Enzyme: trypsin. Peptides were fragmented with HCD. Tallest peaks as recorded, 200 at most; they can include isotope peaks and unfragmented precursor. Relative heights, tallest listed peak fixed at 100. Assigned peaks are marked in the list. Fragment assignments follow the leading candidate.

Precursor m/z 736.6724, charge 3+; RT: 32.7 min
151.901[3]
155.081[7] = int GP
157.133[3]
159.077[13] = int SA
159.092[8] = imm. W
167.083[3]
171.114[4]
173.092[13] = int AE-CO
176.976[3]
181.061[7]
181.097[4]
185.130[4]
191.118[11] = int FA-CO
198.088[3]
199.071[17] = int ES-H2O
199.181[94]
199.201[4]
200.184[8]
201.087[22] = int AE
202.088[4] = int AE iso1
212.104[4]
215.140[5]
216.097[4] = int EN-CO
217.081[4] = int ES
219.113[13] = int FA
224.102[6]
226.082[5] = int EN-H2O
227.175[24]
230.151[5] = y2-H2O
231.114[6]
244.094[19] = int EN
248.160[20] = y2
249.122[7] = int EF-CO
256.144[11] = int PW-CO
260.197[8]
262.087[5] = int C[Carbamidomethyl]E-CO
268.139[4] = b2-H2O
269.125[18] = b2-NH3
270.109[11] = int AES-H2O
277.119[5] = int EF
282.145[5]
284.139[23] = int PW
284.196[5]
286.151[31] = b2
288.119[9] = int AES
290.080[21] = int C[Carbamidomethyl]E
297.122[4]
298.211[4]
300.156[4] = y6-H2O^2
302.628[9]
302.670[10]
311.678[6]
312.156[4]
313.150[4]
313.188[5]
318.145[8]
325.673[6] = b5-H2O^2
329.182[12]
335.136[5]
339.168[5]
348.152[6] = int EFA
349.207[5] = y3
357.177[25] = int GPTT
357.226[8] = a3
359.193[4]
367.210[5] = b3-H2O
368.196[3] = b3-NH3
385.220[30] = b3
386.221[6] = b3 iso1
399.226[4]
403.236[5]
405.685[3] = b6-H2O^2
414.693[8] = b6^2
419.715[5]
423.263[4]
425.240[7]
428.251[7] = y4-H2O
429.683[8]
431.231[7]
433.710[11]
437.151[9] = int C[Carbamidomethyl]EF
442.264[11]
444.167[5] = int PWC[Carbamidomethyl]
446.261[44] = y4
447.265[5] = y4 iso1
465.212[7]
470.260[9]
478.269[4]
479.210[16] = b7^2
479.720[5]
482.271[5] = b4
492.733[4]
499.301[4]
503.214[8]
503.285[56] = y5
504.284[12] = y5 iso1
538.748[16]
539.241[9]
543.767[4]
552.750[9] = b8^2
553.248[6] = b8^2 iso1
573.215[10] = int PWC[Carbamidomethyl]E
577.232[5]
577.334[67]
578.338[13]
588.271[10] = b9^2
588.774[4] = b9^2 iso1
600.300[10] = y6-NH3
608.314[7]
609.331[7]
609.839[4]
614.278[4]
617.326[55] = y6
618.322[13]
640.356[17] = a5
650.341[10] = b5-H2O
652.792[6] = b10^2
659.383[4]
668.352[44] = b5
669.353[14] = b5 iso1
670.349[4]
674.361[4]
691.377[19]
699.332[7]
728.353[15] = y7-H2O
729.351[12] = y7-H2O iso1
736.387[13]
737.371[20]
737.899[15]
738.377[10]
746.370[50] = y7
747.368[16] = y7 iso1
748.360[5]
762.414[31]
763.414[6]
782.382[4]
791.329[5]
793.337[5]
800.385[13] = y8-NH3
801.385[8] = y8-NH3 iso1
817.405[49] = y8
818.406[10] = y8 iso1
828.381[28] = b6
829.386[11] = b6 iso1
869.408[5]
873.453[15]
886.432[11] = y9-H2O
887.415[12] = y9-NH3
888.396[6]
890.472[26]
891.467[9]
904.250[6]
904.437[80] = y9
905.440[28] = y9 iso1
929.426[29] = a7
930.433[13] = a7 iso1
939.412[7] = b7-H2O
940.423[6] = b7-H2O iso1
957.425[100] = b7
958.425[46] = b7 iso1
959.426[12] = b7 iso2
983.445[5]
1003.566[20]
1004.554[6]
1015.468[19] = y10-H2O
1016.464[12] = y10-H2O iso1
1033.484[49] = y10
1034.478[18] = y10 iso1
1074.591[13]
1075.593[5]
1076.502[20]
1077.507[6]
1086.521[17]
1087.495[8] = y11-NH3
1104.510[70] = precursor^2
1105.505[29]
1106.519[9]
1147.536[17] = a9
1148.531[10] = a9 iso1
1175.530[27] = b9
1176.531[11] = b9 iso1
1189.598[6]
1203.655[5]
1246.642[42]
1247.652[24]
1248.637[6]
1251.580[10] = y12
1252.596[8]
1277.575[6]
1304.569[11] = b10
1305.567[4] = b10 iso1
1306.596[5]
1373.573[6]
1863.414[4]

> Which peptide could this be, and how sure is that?
- ERVPWC[Carbamidomethyl]EFAESAENGPTTK, confident
Another precursor seems to contribute: LIGDALQANPGYLK (2+), giving b2 227.18, y2 260.20, b3 284.20, b4 399.23, y3 423.26, b5 470.26, y5 577.33, y6 691.38, y7 762.41, y8 890.47, y10 1074.59, y12 1246.64